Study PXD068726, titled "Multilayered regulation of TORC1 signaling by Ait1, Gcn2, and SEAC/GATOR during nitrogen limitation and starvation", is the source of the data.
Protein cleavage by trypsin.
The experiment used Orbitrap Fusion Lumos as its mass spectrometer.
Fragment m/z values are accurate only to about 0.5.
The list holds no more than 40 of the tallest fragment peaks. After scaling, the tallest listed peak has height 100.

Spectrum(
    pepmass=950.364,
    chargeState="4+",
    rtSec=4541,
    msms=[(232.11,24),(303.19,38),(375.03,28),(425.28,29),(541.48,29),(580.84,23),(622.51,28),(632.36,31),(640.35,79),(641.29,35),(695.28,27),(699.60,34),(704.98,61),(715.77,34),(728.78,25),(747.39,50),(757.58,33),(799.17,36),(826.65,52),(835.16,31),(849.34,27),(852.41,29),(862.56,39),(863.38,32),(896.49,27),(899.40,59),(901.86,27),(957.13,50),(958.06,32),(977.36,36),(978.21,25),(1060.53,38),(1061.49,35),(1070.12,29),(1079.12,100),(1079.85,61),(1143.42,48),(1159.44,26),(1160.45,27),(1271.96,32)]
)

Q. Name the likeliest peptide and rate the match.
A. RYREEDEEGDEMEEDEDEQQVT(+79.97)DDDEEAAGR
Probability: 0.99

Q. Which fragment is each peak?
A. 232.11 (y2); 303.19 (y3); 632.36 (y6); 747.39 (y7); 862.56 (y8); 977.36 (y9); 757.58 (y13++); 849.34 (b6); 425.28 (b6++); 640.35 (b10++); 704.98 (b11++); 835.16 (b13++); 899.40 (b14++); 957.13 (b15++); 1079.12 (b17++); 1143.42 (b18++); 1271.96 (b20++); 1060.53 (y10-H3PO4); 1159.44 (y11-H3PO4); 1070.12 (b17-H2O++); 978.21 (y9 isotope)

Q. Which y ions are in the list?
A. y2, y3, y6, y7, y8, y9 and y13.

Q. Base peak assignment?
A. The ion at m/z 1079.12 is b17++, corresponding to the first 17 residues (RYREEDEEGDEMEEDED), charge 2+.

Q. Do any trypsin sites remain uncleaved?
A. missed=2; after R1 and R3.